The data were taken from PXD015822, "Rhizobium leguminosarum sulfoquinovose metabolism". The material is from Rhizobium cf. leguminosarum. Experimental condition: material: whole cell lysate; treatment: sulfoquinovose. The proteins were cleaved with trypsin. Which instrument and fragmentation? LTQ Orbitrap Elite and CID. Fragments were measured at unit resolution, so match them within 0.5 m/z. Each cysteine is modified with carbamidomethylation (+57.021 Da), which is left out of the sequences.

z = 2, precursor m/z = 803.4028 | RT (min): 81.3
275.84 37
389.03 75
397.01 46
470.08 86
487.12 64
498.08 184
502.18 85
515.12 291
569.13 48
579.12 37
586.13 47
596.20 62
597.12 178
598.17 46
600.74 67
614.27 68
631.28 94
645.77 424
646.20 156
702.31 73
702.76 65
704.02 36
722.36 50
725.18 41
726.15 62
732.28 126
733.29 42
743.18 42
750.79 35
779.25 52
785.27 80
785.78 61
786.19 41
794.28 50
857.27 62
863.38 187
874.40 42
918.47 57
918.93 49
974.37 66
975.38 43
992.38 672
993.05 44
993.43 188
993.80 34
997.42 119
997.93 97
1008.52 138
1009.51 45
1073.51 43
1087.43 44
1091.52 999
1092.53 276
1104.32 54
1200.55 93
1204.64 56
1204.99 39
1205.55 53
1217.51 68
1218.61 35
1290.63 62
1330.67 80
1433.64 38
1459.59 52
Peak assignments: y3 +IEK = 389.03, y4 +I = 502.18, y5 +E = 631.28, y6 +T = 732.28, y7 +M = 863.38, y8 +E = 992.38, y9 +V = 1091.52, y10 +I = 1204.64, y12 +DN = 1433.64, b5 = 515.12, b7 +VE = 743.18, b8 +M = 874.40, b10 +TE = 1104.32, b11 +I = 1217.51, b12 +I = 1330.67, b13 +E = 1459.59, y8-H2O = 974.37, y9-H2O = 1073.51, b5-NH3 = 498.08, b6-H2O = 596.20, b6-NH3 = 597.12, b7-H2O = 725.18, b8-NH3 = 857.27, b10-NH3 = 1087.43, b11-NH3 = 1200.55, a5 = 487.12, prec-H2O^2 = 794.28, b6-NH3 isotope = 598.17, y6 isotope = 733.29, y9 isotope = 1092.53, b11 isotope = 1218.61
Candidate peptides:
* ATDNIVEMTEIIEK, probability 0.99
Mods: none | Monoisotopic mass: 1604.7967 Da | Precursor mass error: -3.5 ppm | Intensity explained: 63% | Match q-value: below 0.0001